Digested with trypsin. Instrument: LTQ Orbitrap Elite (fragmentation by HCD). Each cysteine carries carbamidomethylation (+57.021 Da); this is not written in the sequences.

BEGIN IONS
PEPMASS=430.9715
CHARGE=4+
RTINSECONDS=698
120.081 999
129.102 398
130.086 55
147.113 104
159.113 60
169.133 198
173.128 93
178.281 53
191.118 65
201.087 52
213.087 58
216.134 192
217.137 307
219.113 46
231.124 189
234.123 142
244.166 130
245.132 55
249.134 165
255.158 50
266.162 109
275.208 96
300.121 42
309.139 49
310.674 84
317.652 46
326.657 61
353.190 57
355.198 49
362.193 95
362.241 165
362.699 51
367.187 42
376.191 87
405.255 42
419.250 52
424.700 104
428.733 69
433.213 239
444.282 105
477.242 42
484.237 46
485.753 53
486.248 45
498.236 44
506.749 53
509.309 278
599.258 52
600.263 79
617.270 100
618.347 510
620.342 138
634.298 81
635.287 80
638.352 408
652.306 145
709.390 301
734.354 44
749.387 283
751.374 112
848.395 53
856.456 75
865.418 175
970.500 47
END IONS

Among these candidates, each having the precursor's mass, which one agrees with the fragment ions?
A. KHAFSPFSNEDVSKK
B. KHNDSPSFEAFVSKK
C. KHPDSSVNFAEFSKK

Option C: KHPDSSVNFAEFSKK. Matches (b and y ions) = 5 for A, 4 for B and 20 for C.

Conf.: 99%
Interpreted peaks: y1+ +K = 147.113, y2+ +K = 275.208, y3+ +S = 362.241, y4+ +F = 509.309, y4++ = 255.158, y5+ +E = 638.352, y6+ +A = 709.390, y6++ = 355.198, y7+ +F = 856.456, y7++ = 428.733, y8+ +N = 970.500, y8++ = 485.753, b2+ +KH = 266.162, b6+ = 652.306, b6++ = 326.657, b7+ +V = 751.374, b7++ = 376.191, b8+ +N = 865.418, b8++ = 433.213, b9++ +F = 506.749, y1-H2O+ = 129.102, y1-NH3+ = 130.086, y5-H2O+ = 620.342, y5-H2O++ = 310.674, y8-NH3++ = 477.242, b2-NH3+ = 249.134, b6-H2O+ = 634.298, b6-H2O++ = 317.652, b7-NH3+ = 734.354, b7-H2O++ = 367.187, b8-NH3+ = 848.395, b8-NH3++ = 424.700, b9-NH3++ = 498.236, int. FA-CO = 191.118, int. AE = 201.087, int. PD = 213.087, int. SK = 216.134, int. FA = 219.113, int. PDS = 300.121, int. PDSSVN = 600.263, imm(F) = 120.081